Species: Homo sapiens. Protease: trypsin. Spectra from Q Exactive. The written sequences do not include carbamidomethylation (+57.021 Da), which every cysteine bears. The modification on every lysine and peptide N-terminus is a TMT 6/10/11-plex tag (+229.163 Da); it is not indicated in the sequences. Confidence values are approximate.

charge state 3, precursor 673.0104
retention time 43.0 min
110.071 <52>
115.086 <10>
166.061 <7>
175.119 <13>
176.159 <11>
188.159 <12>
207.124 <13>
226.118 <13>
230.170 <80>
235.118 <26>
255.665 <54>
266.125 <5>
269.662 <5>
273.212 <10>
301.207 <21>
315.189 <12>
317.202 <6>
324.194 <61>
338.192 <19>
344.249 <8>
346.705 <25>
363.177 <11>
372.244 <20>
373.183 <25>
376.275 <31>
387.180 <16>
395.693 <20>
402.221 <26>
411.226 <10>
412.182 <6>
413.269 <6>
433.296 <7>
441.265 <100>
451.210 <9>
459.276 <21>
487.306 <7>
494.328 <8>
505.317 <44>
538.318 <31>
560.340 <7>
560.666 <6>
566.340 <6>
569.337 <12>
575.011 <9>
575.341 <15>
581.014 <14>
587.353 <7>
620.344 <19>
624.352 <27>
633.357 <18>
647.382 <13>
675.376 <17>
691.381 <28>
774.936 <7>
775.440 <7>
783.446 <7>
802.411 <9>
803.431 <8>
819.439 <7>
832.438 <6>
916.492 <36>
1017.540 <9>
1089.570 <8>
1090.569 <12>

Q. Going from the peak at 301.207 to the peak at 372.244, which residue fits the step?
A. The step is 71.037; alanine (A) has residue mass 71.037 and matches it.

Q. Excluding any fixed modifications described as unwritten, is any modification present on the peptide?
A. Yes, record phosphorylation on S3.

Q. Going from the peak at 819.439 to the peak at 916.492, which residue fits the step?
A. The gap equals 97.053 and corresponds to proline (P), which has a residue mass of 97.053.

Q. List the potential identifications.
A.
1) AAS[Phospho]PHQVTPQADEK 99%

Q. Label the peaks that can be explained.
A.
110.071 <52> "immonium H"
115.086 <10> "n/a"
166.061 <7> "n/a"
175.119 <13> "n/a"
176.159 <11> "n/a"
188.159 <12> "n/a"
207.124 <13> "internal PH-CO"
226.118 <13> "internal PQ"
230.170 <80> "tag ion"
235.118 <26> "internal PH"
255.665 <54> "n/a"
266.125 <5> "internal HQ"
269.662 <5> "n/a"
273.212 <10> "a1"
301.207 <21> "b1"
315.189 <12> "n/a"
317.202 <6> "n/a"
324.194 <61> "n/a"
338.192 <19> "b5-H3PO4^2"
344.249 <8> "a2"
346.705 <25> "n/a"
363.177 <11> "internal PHQ"
372.244 <20> "b2"
373.183 <25> "n/a"
376.275 <31> "y1"
387.180 <16> "b5^2"
395.693 <20> "n/a"
402.221 <26> "b6-H3PO4^2"
411.226 <10> "n/a"
412.182 <6> "internal PQAD"
413.269 <6> "n/a"
433.296 <7> "n/a"
441.265 <100> "b3-H3PO4"
451.210 <9> "b6^2"
459.276 <21> "n/a"
487.306 <7> "y2-H2O"
494.328 <8> "n/a"
505.317 <44> "y2"
538.318 <31> "b4-H3PO4"
560.340 <7> "n/a"
560.666 <6> "n/a"
566.340 <6> "n/a"
569.337 <12> "n/a"
575.011 <9> "n/a"
575.341 <15> "n/a"
581.014 <14> "n/a"
587.353 <7> "n/a"
620.344 <19> "y3"
624.352 <27> "n/a"
633.357 <18> "n/a"
647.382 <13> "n/a"
675.376 <17> "b5-H3PO4"
691.381 <28> "y4"
774.936 <7> "n/a"
775.440 <7> "n/a"
783.446 <7> "n/a"
802.411 <9> "y5-NH3"
803.431 <8> "b6-H3PO4"
819.439 <7> "y5"
832.438 <6> "n/a"
916.492 <36> "y6"
1017.540 <9> "y7"
1089.570 <8> "n/a"
1090.569 <12> "n/a"

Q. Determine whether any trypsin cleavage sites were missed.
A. None present.

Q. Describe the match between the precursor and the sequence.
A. The calculated m/z is 673.0100, so the error is +0.5 ppm.